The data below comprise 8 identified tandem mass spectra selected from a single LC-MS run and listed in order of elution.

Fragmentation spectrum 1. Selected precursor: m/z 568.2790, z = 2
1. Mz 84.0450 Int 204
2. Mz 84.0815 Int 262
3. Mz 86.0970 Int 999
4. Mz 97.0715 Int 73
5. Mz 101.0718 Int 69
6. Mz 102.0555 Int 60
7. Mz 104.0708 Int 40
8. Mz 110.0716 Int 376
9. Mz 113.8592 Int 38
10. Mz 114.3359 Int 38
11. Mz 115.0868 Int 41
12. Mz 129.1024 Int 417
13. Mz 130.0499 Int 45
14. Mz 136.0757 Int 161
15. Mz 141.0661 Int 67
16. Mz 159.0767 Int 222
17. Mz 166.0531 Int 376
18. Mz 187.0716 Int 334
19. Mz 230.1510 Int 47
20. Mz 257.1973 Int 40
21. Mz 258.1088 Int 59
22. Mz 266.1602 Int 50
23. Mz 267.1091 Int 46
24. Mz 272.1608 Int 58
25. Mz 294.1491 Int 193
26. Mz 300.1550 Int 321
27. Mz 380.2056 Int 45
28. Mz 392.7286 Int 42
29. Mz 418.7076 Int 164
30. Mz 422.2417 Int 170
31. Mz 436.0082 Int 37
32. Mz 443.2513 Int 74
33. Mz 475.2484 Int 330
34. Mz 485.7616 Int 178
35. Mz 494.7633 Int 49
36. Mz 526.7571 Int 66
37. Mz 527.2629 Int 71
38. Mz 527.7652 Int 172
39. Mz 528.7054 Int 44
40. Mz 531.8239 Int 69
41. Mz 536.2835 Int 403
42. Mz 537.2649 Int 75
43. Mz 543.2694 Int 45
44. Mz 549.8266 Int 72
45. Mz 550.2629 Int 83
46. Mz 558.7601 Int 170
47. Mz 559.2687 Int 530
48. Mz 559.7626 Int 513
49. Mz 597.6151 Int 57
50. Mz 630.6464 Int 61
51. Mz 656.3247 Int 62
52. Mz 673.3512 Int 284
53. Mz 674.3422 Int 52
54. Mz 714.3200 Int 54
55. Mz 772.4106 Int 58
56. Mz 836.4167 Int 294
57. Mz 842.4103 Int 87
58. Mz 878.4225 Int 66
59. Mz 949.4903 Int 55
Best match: GEIYNHKKM[Oxidation]
Confidence: 90%
Also possible: -
Mods: oxidation on M9 | Monoisotopic mass: 1134.5492 Da | Protein match: Asparagine synthetase [glutamine-hydrolyzing] (ASNS, P08243) | Position in protein: 76-84
Assigned peaks: 166.0531 [y(1) +M[Oxidation]], 294.1491 [y(2) +K], 422.2417 [y(3) +K], 673.3512 [y(5) +NH], 836.4167 [y(6) +Y], 418.7076 [y(6)(2+)], 949.4903 [y(7) +I], 475.2484 [y(7)(2+)], 187.0716 [b(2) +GE], 300.1550 [b(3) +I], 714.3200 [b(6) +YNH], 842.4103 [b(7) +K], 485.7616 [b(8)(2+) +K], 230.1510 [y(2)-64], 656.3247 [y(5)-17], 772.4106 [y(6)-64], 443.2513 [y(7)-64(2+)], 159.0767 [a(2)], 272.1608 [a(3)], 536.2835 [p-64(2+)], 559.2687 [p-18(2+)], 559.7626 [p-17(2+)], 257.1973 [internal KK], 266.1602 [internal HK], 380.2056 [internal NHK], 543.2694 [internal YNHK], 84.0450 [imm. E-18], 84.0815 [imm. K-17], 86.0970 [imm. L/I], 102.0555 [imm. E], 110.0716 [imm. H], 136.0757 [imm. Y]

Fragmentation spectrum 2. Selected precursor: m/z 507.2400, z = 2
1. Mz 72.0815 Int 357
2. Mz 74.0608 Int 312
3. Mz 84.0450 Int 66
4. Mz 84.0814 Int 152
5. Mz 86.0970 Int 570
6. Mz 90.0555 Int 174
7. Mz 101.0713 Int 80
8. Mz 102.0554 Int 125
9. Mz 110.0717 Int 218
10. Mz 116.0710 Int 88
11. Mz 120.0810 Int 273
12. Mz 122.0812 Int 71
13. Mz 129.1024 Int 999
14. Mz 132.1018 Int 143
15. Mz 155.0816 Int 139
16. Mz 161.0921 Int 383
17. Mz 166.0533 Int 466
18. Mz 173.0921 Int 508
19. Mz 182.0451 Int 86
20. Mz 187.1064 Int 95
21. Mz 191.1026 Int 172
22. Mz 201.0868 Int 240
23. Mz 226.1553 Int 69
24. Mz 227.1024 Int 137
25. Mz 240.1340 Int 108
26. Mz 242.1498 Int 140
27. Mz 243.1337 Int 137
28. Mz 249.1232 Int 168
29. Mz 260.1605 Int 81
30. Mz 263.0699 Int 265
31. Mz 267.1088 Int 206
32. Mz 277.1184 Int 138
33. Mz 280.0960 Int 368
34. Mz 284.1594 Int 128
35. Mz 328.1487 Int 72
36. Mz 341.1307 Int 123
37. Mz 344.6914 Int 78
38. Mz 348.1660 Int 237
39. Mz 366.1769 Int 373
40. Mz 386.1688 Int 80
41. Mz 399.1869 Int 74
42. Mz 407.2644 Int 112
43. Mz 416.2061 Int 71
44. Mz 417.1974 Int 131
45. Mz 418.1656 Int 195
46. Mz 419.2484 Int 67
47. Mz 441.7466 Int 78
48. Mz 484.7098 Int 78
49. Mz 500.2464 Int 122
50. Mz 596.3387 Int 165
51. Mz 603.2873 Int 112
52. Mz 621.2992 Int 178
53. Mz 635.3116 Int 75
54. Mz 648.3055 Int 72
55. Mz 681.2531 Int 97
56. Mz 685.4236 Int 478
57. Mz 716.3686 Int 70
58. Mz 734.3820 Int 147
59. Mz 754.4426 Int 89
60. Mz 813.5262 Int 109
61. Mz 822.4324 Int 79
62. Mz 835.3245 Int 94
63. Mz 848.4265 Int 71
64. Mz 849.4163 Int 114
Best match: HEVPGTLNM[Oxidation]
Confidence: 99%
Also possible: -
Mods: oxidation on M9 | Monoisotopic mass: 1012.4648 Da | Protein match: Zinc finger protein 24 (ZNF24, P17028) | Position in protein: 213-221
Assigned peaks: 166.0533 [y(1) +M[Oxidation]], 280.0960 [y(2) +N], 648.3055 [y(6)], 267.1088 [b(2) +HE], 366.1769 [b(3) +V], 621.2992 [b(6) +PGT], 734.3820 [b(7) +L], 848.4265 [b(8) +N], 263.0699 [y(2)-17], 348.1660 [b(3)-18], 603.2873 [b(6)-18], 716.3686 [b(7)-18], 416.2061 [b(8)-17(2+)], 72.0815 [imm. V], 74.0608 [imm. T], 84.0450 [imm. E-18], 86.0970 [imm. L/I], 102.0554 [imm. E], 110.0717 [imm. H]

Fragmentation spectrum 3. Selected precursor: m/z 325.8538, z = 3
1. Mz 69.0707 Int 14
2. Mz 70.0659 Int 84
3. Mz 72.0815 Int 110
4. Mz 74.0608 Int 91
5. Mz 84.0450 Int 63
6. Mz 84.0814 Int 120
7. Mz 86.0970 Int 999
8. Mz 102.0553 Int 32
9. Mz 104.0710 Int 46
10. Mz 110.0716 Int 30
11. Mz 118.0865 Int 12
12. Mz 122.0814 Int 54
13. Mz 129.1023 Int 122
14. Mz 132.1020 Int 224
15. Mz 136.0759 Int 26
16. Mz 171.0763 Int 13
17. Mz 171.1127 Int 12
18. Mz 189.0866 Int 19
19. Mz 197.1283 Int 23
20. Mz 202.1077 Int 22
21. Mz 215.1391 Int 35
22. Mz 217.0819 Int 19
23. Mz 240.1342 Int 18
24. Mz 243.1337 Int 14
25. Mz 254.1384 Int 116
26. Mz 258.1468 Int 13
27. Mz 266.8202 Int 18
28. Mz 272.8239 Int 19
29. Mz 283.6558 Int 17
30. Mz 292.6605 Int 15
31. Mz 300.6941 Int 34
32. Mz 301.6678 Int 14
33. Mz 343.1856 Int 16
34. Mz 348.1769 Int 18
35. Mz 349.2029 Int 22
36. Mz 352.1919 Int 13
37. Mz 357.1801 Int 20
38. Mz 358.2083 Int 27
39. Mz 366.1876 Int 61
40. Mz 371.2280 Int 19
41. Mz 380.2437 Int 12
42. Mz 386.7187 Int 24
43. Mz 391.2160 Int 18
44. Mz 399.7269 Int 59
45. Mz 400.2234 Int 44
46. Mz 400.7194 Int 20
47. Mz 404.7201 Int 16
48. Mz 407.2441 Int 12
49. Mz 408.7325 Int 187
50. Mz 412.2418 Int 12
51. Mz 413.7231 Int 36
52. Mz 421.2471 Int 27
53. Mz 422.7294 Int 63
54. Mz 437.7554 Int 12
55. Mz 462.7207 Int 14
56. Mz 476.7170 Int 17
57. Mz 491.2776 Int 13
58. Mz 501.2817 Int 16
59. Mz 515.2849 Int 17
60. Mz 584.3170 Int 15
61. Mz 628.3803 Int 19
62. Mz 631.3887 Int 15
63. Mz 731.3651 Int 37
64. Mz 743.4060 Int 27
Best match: TDRKTELL
Confidence: 85%
Also possible: TSERKEIL (confidence 15%)
Another sequence also explains some of the peaks.
Mods: none | Monoisotopic mass: 974.5397 Da | Protein match: Outer kinetochore KNL1 complex subunit KNL1 (KNL1, Q8NG31) | Position in protein: 586-593
Assigned peaks (best match): 132.1020 [y(1) +L], 380.2437 [y(6)(2+)], 437.7554 [y(7)(2+) +D], 217.0819 [b(2) +TD], 501.2817 [b(4) +RK], 301.6678 [b(5)(2+) +T], 731.3651 [b(6) +E], 366.1876 [b(6)(2+)], 422.7294 [b(7)(2+) +L], 371.2280 [y(6)-18(2+)], 584.3170 [b(5)-18], 292.6605 [b(5)-18(2+)], 357.1801 [b(6)-18(2+)], 413.7231 [b(7)-18(2+)], 74.0608 [a(1)], 189.0866 [a(2)], 215.1391 [internal EL-28], 243.1337 [internal EL], 84.0450 [imm. E-18], 84.0814 [imm. K-17], 86.0970 [imm. L/I], 102.0553 [imm. E]

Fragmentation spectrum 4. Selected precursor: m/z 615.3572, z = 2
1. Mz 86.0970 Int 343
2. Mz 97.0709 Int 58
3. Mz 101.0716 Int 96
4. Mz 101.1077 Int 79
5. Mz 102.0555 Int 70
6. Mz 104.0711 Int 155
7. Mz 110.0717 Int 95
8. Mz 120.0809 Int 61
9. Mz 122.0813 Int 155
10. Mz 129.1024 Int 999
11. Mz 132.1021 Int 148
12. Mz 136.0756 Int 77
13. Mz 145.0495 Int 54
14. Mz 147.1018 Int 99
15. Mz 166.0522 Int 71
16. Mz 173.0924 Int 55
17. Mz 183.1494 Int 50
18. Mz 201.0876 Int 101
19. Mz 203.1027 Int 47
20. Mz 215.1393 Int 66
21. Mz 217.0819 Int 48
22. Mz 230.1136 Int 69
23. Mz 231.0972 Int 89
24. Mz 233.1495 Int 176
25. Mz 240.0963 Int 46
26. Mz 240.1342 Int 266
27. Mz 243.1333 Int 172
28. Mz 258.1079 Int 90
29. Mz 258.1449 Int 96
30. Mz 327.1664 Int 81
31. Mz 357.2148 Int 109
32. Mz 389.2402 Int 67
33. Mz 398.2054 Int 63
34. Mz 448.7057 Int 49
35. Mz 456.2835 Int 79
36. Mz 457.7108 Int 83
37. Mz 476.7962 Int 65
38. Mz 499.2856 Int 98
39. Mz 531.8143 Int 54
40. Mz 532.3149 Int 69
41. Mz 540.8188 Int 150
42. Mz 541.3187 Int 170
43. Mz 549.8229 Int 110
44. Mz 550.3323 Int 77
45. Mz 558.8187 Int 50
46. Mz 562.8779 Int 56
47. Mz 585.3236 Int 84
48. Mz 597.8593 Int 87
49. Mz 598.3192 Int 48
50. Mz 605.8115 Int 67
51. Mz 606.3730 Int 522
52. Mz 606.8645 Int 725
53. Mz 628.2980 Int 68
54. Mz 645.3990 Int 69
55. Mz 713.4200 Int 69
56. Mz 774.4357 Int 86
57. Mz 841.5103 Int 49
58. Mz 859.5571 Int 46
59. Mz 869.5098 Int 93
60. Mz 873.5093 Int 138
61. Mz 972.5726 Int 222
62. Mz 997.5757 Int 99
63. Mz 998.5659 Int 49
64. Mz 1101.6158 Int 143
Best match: KEVVEKGVQTL
Confidence: 99%
Also possible: -
Mods: none | Monoisotopic mass: 1228.7027 Da | Protein match: Mth938 domain-containing protein (AAMDC, Q9H7C9) | Position in protein: 55-65
Assigned peaks: 132.1021 [y(1) +L], 233.1495 [y(2) +T], 645.3990 [y(6)], 774.4357 [y(7) +E], 873.5093 [y(8) +V], 972.5726 [y(9) +V], 1101.6158 [y(10) +E], 258.1449 [b(2) +KE], 357.2148 [b(3) +V], 456.2835 [b(4) +V], 585.3236 [b(5) +E], 713.4200 [b(6) +K], 869.5098 [b(8) +GV], 997.5757 [b(9) +Q], 499.2856 [b(9)(2+)], 215.1393 [y(2)-18], 240.1342 [b(2)-18], 101.1077 [a(1)], 841.5103 [a(8)], 86.0970 [imm. L/I], 101.0716 [imm. Q], 102.0555 [imm. E]

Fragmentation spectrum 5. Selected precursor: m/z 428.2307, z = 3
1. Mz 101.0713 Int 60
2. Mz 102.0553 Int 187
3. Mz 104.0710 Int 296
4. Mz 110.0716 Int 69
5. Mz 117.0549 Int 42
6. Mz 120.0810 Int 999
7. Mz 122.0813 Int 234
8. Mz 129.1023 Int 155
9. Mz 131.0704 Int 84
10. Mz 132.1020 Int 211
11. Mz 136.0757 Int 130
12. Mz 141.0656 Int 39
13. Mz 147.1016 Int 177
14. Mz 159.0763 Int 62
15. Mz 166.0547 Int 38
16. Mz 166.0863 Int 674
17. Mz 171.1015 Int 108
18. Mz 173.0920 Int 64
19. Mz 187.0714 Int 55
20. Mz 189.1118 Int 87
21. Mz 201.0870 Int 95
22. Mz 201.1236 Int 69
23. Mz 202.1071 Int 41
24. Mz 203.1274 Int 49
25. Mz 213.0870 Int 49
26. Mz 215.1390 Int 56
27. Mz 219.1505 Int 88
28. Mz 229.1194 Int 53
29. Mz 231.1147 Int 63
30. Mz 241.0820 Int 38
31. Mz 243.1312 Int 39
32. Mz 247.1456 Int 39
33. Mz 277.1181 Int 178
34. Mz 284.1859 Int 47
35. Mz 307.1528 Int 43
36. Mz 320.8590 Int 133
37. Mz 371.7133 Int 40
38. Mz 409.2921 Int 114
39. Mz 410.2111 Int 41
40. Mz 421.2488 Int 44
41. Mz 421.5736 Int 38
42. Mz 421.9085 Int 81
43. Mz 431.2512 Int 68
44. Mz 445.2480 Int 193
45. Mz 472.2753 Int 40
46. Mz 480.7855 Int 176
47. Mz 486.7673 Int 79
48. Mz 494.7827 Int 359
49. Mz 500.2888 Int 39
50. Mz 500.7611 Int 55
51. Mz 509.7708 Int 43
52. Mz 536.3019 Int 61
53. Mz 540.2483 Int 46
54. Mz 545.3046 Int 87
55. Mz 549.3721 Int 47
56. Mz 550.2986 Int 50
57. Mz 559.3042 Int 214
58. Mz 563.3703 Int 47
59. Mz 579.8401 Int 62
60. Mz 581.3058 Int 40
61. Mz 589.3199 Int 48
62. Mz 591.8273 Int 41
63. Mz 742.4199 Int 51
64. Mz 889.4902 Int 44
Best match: REKKEAFVEF
Confidence: 90%
Also possible: -
Mods: none | Monoisotopic mass: 1281.6717 Da | Protein match: RIMS-binding protein 2 (RIMBP2, O15034) | Position in protein: 470-479
Assigned peaks: 166.0863 [y(1) +F], 742.4199 [b(6)], 371.7133 [b(6)(2+)], 889.4902 [b(7) +F], 445.2480 [b(7)(2+)], 494.7827 [b(8)(2+) +V], 559.3042 [b(9)(2+) +E], 277.1181 [y(2)-18], 550.2986 [b(9)-18(2+)], 102.0553 [imm. E], 120.0810 [imm. F]

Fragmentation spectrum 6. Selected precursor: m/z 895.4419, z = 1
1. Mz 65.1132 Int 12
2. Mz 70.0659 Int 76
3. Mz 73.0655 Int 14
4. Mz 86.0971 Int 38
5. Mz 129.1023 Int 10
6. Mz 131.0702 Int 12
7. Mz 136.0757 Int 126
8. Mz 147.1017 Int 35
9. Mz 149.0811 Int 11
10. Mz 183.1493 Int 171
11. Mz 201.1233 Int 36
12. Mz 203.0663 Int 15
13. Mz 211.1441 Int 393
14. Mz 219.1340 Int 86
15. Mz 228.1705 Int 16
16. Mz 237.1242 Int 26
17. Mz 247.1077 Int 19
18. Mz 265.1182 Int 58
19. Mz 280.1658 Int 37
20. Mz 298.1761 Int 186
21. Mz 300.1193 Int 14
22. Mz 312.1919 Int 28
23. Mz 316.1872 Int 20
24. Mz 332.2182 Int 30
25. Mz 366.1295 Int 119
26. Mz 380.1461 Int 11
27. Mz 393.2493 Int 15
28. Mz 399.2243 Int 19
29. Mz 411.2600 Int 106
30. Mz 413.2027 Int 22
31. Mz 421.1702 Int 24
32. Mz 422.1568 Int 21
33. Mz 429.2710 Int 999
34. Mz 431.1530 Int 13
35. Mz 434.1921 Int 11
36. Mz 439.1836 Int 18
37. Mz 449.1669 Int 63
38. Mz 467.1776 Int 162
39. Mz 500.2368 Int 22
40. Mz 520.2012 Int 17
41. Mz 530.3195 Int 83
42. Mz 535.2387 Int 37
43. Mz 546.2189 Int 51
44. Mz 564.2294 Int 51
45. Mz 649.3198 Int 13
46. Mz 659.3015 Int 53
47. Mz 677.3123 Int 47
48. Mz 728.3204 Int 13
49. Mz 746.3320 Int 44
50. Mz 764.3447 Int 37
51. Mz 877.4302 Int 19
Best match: SDYTPLSL
Confidence: 99%
Also possible: -
Mods: none | Monoisotopic mass: 894.4335 Da
Assigned peaks: 219.1340 [y(2) +SL], 332.2182 [y(3) +L], 429.2710 [y(4) +P], 530.3195 [y(5) +T], 203.0663 [b(2) +SD], 366.1295 [b(3) +Y], 467.1776 [b(4) +T], 564.2294 [b(5) +P], 677.3123 [b(6) +L], 764.3447 [b(7) +S], 201.1233 [y(2)-18], 411.2600 [y(4)-18], 449.1669 [b(4)-18], 546.2189 [b(5)-18], 659.3015 [b(6)-18], 746.3320 [b(7)-18], 439.1836 [a(4)], 649.3198 [a(6)], 877.4302 [p-18], 183.1493 [internal PL-28], 211.1441 [internal PL], 237.1242 [internal YT-28], 247.1077 [internal YT-18], 265.1182 [internal YT], 280.1658 [internal PLS-18], 298.1761 [internal PLS], 312.1919 [internal TPL], 380.1461 [internal DYT], 399.2243 [internal TPLS], 70.0659 [imm. P], 86.0971 [imm. L/I], 136.0757 [imm. Y]

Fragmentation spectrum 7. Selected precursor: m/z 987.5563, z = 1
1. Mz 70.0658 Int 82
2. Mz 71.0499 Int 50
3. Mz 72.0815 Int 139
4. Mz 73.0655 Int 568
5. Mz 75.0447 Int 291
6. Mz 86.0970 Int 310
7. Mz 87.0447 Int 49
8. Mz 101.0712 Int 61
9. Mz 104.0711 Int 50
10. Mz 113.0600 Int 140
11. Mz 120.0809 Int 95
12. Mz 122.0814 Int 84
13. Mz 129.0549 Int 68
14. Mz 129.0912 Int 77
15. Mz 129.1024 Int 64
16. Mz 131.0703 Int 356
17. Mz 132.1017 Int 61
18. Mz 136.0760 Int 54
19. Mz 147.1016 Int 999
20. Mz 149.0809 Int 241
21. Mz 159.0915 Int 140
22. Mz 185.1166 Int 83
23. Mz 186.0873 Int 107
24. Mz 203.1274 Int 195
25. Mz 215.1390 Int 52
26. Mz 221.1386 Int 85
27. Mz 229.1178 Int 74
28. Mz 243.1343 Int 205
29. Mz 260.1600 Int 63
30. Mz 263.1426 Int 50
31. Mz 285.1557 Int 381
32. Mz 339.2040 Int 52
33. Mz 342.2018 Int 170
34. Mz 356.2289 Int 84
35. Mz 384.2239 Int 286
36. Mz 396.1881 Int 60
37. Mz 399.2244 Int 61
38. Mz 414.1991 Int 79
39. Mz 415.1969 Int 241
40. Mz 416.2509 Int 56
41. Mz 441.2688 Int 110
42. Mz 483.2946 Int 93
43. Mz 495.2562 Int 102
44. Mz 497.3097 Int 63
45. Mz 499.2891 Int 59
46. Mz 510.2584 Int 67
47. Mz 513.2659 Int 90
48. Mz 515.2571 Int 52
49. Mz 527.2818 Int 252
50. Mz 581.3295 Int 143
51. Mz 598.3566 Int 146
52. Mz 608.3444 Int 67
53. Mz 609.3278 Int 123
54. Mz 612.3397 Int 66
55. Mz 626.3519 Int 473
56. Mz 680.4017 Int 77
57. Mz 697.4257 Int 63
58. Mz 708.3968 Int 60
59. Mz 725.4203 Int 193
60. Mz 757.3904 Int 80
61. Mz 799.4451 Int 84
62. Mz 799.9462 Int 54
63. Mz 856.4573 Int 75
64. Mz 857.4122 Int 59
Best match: LEVGQVVML
Confidence: 99%
Also possible: -
Mods: none | Monoisotopic mass: 986.5471 Da | Protein match: E3 ubiquitin-protein ligase UHRF1 (UHRF1, Q96T88) | Position in protein: 217-225
Assigned peaks: 132.1017 [y(1) +L], 263.1426 [y(2) +M], 243.1343 [b(2) +LE], 342.2018 [b(3) +V], 399.2244 [b(4) +G], 527.2818 [b(5) +Q], 626.3519 [b(6) +V], 725.4203 [b(7) +V], 856.4573 [b(8) +M], 510.2584 [b(5)-17], 608.3444 [b(6)-18], 609.3278 [b(6)-17], 708.3968 [b(7)-17], 215.1390 [a(2)], 499.2891 [a(5)], 598.3566 [a(6)], 697.4257 [a(7)], 285.1557 [internal VGQ], 384.2239 [internal VGQV], 414.1991 [internal EVGQ], 72.0815 [imm. V], 86.0970 [imm. L/I], 101.0712 [imm. Q]

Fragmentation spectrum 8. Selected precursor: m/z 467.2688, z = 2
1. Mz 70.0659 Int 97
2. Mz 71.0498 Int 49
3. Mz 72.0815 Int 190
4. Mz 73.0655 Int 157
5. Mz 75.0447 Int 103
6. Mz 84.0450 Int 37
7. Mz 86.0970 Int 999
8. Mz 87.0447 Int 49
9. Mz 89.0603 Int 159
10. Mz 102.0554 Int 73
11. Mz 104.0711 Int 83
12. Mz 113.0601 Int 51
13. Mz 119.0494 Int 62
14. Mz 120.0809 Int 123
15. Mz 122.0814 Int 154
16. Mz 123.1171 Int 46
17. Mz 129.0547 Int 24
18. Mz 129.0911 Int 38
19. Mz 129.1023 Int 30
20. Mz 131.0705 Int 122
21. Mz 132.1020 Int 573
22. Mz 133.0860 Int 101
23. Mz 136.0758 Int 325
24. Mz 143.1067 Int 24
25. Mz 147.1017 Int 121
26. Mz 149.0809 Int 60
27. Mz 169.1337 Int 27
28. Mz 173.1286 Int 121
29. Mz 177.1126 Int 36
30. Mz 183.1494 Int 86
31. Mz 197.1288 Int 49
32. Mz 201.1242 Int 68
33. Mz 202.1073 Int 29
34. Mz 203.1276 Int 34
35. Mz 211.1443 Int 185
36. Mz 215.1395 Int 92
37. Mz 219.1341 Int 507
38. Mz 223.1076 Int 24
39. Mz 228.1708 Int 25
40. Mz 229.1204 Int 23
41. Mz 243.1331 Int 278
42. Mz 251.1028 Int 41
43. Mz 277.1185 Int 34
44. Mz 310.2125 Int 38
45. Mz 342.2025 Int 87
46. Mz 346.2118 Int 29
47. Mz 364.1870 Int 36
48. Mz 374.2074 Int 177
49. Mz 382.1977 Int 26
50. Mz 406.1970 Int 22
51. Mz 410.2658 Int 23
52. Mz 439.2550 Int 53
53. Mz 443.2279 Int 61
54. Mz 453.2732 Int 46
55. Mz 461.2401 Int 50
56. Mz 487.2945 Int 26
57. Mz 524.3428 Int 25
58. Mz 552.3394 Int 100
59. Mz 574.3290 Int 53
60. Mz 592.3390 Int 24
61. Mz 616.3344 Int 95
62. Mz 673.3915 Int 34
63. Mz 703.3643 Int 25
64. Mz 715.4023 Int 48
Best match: IEVPLYSL
Confidence: 99%
Also possible: -
Mods: none | Monoisotopic mass: 932.5219 Da | Protein match: Heat shock protein 105 kDa (HSPH1, Q92598) | Position in protein: 317-324
Assigned peaks: 132.1020 [y(1) +L], 219.1341 [y(2) +S], 382.1977 [y(3) +Y], 592.3390 [y(5) +PL], 243.1331 [b(2) +IE], 342.2025 [b(3) +V], 439.2550 [b(4) +P], 552.3394 [b(5) +L], 715.4023 [b(6) +Y], 201.1242 [y(2)-18], 364.1870 [y(3)-18], 574.3290 [y(5)-18], 673.3915 [y(6)-18], 215.1395 [a(2)], 524.3428 [a(5)], 169.1337 [internal VP-28], 183.1494 [internal PL-28], 197.1288 [internal VP], 211.1443 [internal PL], 223.1076 [internal YS-28], 229.1204 [internal EV], 251.1028 [internal YS], 310.2125 [internal VPL], 374.2074 [internal PLY], 461.2401 [internal PLYS], 70.0659 [imm. P], 72.0815 [imm. V], 84.0450 [imm. E-18], 86.0970 [imm. L/I], 102.0554 [imm. E], 136.0758 [imm. Y]

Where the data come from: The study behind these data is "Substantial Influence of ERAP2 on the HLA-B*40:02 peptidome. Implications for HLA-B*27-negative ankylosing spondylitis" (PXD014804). Source organism: Homo sapiens. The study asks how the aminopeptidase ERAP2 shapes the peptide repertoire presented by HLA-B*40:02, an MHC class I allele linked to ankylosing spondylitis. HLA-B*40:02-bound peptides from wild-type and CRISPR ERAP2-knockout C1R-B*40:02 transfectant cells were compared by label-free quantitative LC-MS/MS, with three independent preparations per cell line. Sample conditions: strain: HMy2.C1R transfected with HLA-B*40:02; material: B lymphoblastoid cells; extract: HLA class I-bound peptides (W6/32 immunoaffinity, acid elution). The peptides went into the measurement without being digested by a protease. For these measurements the instrument was Q Exactive and fragmentation was done by HCD.